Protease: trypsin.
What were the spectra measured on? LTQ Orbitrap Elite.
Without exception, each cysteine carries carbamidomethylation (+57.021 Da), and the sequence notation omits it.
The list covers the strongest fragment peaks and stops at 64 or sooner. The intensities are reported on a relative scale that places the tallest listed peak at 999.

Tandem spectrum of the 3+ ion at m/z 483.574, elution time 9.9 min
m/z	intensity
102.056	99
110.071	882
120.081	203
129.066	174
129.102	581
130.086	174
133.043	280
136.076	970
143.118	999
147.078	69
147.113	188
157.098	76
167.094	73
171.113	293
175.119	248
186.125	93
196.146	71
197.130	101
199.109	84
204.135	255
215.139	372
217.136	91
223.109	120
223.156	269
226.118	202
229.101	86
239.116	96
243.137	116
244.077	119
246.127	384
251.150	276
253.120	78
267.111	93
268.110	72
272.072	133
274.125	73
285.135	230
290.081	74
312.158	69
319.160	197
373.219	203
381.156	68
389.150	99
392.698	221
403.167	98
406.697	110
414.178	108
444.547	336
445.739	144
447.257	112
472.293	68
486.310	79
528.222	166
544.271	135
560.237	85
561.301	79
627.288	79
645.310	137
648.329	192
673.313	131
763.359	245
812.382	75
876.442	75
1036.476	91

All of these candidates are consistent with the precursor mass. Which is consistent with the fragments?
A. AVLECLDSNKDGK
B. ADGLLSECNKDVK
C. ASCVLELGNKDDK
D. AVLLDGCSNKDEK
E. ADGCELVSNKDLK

Candidate A, AVLECLDSNKDGK. Matched fragment ions of the b and y series: 10 for A, 1 for B, 1 for C, 2 for D and 1 for E.

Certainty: 99%
Interpreted peaks:
ion	m/z
a2	143.118
y1-H2O	129.102
b2	171.113
imm. C(cam)	133.043
y2	204.135
y7	763.359
y3	319.160
y6	648.329
y1	147.113
y1-NH3	130.086
y5-NH3	544.271
y4	447.257
internal-CLD	389.150
imm. E	102.056
internal-LEC	403.167
y2-H2O	186.125
y9	1036.476
y5	561.301
y8	876.442